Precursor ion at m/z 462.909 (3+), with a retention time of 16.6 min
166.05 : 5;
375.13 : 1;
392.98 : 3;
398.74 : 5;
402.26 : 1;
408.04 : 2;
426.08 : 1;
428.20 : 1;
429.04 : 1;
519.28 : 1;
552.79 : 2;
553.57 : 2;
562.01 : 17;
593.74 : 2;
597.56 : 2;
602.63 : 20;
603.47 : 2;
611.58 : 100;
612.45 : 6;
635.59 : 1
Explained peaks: 166.05 y1 +F, 392.98 y3 +QV, 562.01 b10^2+, 611.58 b11^2+ +V, 408.04 b11^3+, 602.63 b11-H2O^2+
Sequences that fit:
#1 ALERKDHSGQVF - very likely, 90%
PTMs: none
Monoisotopic mass: 1385.7052 Da
Matched intensity: 83%
Backbone bonds with an ion: 3 of 11
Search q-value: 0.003

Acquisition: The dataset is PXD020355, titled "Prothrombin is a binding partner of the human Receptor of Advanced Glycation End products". This sample is of Homo sapiens origin. Sample conditions: material: plasma; extract: pull-down eluate, SDS-PAGE gel band, trypsin and chymotrypsin in-gel digest; fraction: gel spot 35. Digestion was done with chymotrypsin. Instrument = LTQ Orbitrap; fragmentation = CID. The fragment scans are low resolution (about ±0.5 m/z).